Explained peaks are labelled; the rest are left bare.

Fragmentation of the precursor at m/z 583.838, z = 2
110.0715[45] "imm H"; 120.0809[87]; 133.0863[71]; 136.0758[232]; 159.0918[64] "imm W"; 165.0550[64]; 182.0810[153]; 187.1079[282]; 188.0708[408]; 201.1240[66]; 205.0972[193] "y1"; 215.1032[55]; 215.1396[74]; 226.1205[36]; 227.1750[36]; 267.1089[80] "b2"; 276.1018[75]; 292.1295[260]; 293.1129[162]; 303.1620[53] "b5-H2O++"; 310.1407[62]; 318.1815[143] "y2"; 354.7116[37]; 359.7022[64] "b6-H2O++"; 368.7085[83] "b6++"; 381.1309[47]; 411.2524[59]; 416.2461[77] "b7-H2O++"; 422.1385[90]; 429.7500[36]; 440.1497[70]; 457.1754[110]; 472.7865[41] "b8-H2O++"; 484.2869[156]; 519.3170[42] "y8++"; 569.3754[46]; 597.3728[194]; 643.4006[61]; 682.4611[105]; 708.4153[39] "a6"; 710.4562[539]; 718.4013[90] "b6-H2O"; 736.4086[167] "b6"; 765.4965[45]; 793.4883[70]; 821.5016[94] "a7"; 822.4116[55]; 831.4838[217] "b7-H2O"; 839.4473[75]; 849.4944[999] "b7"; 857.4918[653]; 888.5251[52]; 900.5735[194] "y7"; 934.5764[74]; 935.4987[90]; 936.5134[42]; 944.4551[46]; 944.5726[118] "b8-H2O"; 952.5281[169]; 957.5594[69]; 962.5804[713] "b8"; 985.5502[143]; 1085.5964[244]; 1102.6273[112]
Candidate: EHSRLLLLW - 98%
Explained intensity: 39% | Cleavages seen: 5 of 8 | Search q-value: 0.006 | Neutral mass: 1165.661 Da | Residues whose order the peaks leave open: S3-L6
Further peaks fit a co-eluting peptide: DVIRLIM(+15.99)QY/2 at m/z 583.82, with y1 at 182.0810; b2 at 215.1032; y2 at 310.1407; y3 at 457.1754; b4 at 484.2869; b5 at 597.3728; b6 at 710.4562; y6 at 839.4473; b7 at 857.4918; y7 at 952.5281; b8 at 985.5502

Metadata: The origin of the sample is Homo sapiens. Recorded for this sample: material: primary tumor tissue (colon); clinical group: colorectal adenocarcinoma; extract: HLA class I peptides (W6/32 immunoprecipitation). The workflow contained no protease digestion step. Measured on Orbitrap Ascend.